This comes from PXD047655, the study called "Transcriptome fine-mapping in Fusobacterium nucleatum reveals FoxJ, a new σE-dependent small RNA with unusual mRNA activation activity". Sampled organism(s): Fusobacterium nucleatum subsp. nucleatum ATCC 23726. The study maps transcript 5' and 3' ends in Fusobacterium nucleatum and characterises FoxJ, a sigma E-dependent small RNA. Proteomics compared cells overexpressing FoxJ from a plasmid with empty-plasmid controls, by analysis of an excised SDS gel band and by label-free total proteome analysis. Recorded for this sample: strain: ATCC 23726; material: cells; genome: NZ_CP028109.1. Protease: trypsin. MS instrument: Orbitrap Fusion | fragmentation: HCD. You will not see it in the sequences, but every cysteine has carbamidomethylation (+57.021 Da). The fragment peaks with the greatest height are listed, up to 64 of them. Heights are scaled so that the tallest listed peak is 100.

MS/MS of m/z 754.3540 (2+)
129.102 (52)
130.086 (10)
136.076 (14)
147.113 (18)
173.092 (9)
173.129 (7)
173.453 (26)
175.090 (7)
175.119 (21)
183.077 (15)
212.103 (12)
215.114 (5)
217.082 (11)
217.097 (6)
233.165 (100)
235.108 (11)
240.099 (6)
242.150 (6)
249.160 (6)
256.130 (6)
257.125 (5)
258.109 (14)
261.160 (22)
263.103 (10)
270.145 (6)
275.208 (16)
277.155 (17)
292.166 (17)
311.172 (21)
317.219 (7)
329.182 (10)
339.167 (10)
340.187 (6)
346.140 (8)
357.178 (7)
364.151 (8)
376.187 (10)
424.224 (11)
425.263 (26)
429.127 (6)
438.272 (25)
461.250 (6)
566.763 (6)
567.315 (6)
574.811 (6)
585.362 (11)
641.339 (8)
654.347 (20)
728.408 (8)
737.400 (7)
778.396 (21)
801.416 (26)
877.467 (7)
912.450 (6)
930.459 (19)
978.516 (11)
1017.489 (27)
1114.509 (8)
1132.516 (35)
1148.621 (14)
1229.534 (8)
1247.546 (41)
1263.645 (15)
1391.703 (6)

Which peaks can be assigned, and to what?
233.165: a2, 129.102: y1-H2O, 1247.546: y10, 1132.516: y9, 1017.489: y8, 801.416: y6, 438.272: y3, 261.160: b2, 654.347: y5, 930.459: y7, 147.113: y1, 292.166: int YK, 275.208: y2, 136.076: Y immonium, 217.082: int SE, 235.108: int FS, 130.086: y1-NH3, 263.103: int FD, 376.187: b3, 1229.534: y10-H2O, 364.151: int SEF, 346.140: int SEF-H2O, 1114.509: y9-H2O, 567.315: y4, 566.763: y9++, 217.097: int FS-H2O, 912.450: y7-H2O

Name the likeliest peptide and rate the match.
LFDN[+0.9840]SEFSEYKK
Certainty: confident, 99%

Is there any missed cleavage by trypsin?
Yes; the enzyme missed 1, after K11.

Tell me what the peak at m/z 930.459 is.
The ion at m/z 930.459 is y7, corresponding to the last 7 residues (EFSEYKK), charge 1+.